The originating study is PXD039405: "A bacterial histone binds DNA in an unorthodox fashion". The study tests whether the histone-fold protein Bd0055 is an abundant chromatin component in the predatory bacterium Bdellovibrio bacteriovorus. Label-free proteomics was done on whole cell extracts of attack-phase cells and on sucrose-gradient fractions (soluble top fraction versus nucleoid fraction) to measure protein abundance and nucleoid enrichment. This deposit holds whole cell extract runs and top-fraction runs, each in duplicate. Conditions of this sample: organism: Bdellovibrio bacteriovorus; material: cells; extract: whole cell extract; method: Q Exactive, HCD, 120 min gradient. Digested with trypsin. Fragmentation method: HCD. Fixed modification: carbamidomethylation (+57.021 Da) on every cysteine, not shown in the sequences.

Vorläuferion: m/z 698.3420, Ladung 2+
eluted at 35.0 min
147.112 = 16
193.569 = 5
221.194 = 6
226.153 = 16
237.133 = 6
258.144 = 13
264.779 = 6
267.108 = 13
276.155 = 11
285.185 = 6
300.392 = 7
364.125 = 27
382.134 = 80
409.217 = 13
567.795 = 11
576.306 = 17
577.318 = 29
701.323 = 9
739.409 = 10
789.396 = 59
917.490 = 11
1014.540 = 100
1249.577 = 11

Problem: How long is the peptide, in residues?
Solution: Its length is 12 residues.

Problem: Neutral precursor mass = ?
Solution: The m/z less the proton mass (1.00728), all multiplied by 2, is 1394.669 Da.

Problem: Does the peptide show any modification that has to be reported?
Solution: No reportable modification.

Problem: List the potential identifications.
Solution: DEHPKPDSTLEK
P(correct): 99%

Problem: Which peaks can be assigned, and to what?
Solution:
m/z 147.112: y(1)
m/z 226.153: internal PK
m/z 258.144: y(2)-18
m/z 267.108: internal EH
m/z 276.155: y(2)
m/z 364.125: b(3)-18
m/z 382.134: b(3)
m/z 567.795: y(10)-17^2
m/z 576.306: y(10)^2
m/z 577.318: y(5)
m/z 789.396: y(7)
m/z 917.490: y(8)
m/z 1014.540: y(9)

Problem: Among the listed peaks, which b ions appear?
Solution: b3.

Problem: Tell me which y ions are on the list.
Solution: y1, y2, y5, y7, y8, y9 and y10.